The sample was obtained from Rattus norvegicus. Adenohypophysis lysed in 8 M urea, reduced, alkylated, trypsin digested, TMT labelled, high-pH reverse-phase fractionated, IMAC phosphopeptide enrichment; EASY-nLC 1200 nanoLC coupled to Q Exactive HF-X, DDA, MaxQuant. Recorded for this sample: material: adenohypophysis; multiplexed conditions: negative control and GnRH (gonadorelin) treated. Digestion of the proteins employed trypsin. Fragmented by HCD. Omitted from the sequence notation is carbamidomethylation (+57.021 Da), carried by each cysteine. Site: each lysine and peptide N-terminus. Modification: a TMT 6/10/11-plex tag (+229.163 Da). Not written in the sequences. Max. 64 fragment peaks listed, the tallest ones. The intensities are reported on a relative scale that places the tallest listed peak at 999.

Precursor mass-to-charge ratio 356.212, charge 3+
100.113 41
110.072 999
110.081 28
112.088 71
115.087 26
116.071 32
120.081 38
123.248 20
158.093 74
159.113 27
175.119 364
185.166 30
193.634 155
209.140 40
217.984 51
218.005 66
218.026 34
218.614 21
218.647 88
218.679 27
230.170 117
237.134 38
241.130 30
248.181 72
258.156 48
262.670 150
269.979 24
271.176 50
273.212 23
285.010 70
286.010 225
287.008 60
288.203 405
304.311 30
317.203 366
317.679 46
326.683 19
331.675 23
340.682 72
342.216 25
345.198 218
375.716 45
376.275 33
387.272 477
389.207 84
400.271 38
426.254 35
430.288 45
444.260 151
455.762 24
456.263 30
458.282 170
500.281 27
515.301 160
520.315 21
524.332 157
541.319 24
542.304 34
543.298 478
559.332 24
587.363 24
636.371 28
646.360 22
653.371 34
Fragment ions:
* 175.12 = y1
* 288.20 = y2
* 387.27 = y3
* 524.33 = y4
* 262.67 = y4^2
* 653.37 = y5
* 375.72 = y6^2
* 317.20 = b1
* 543.30 = b3
* 340.68 = b4^2
* 158.09 = y1-17
* 271.18 = y2-17
* 331.68 = b4-18^2
* 515.30 = a3
* 209.14 = int. HV-28
* 237.13 = int. HV
* 110.07 = immonium H
* 112.09 = immonium R-17
* 230.17 = tag ion
First choice: SPEHVLR [0.99]
Mods: only the fixed ones | Explained intensity: 63% | Backbone bonds with an ion: 6 of 6 | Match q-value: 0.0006 | Organism: Rattus norvegicus | Precursor neutral mass: 1065.614 Da | Residues whose order the peaks leave open: none